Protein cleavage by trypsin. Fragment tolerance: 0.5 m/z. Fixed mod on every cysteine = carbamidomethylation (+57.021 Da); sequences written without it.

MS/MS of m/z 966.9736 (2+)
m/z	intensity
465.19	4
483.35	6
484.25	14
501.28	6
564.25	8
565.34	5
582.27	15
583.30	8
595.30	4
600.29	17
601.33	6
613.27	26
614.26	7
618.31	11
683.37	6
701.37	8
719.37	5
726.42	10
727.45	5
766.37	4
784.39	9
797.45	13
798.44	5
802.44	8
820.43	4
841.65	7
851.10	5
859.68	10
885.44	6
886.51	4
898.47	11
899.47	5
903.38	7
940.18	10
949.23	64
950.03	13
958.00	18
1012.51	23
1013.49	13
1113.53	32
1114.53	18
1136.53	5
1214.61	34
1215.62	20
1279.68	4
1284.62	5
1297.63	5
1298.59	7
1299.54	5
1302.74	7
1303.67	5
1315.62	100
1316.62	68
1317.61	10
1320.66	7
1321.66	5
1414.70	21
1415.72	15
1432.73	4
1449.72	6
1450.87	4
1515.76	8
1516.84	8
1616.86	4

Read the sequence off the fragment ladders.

The precursor, m/z 966.9736 with charge state 2+, has neutral mass 1931.933 Da.

For the y series, read from the C-terminus and start from water plus a proton (19.018):
y? 484.25: +465.23 = a gap, not read here
y? 613.27: +129.02 = E
y? 726.42: +113.15 = L/I
y? 797.45: +71.03 = A
y? 898.47: +101.02 = T
y? 1012.51: +114.04 = N
y? 1113.53: +101.02 = T
y? 1214.61: +101.08 = T
y? 1315.62: +101.01 = T
y? 1414.70: +99.08 = V
y? 1515.76: +101.06 = T
y? 1616.86: +101.10 = T
MH+ exceeds the last y ion by 316.08, corresponding to a gap consistent with C(+57.02) + R

b ladder as read from the N-terminus, with a proton (1.007) as the base:
b? 618.31: +617.30 = a gap, not read here
b? 719.37: +101.06 = T
b? 820.43: +101.06 = T
b? 1136.53: +316.10 = a gap consistent with C(+57.02) + R
b? 1320.66: +184.13 = a gap consistent with A + L/I, or P + S
b? 1449.72: +129.06 = E
Subtracting water and the last b ion from MH+: 465.21 = a gap, not read here

So far the sequence reads {316.08}TTVTTTNTALE{465.23}, with masses in place of the unread parts. Mass does not tell L from I, so L stands for either.

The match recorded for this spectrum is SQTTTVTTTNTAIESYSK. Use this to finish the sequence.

SQT accounts for the 316.08 gap (calc. 316.138).
SYSK accounts for the 465.23 gap (calc. 465.222).
Whole peptide: calculated 1931.932 Da, measured 1931.933.

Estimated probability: 99%
Peak identities: y4 (484.25), y5 (613.27), y6 (726.42), y7 (797.45), y8 (898.47), y9 (1012.51), y10 (1113.53), y11 (1214.61), y12 (1315.62), y13 (1414.70), y14 (1515.76), y15 (1616.86), y16²⁺ (859.68), b6 (618.31), b7 (719.37), b8 (820.43), b11 (1136.53), b13 (1320.66), b14 (1449.72), y5-H2O (595.30), y12-H2O (1297.63), y12-NH3 (1298.59), b5-H2O (501.28), b6-H2O (600.29), b7-H2O (701.37), b8-H2O (802.44), b9-H2O (903.38), b13-H2O (1302.74), b14-NH3 (1432.73), p-H2O²⁺ (958.00), y5 iso1 (614.26), y6 iso1 (727.45), y7 iso1 (798.44), y8 iso1 (899.47), y9 iso1 (1013.49), y10 iso1 (1114.53), y11 iso1 (1215.62), y12-NH3 iso1 (1299.54), y12 iso1 (1316.62), b13 iso1 (1321.66), y13 iso1 (1415.72), b14 iso1 (1450.87), y14 iso1 (1516.84)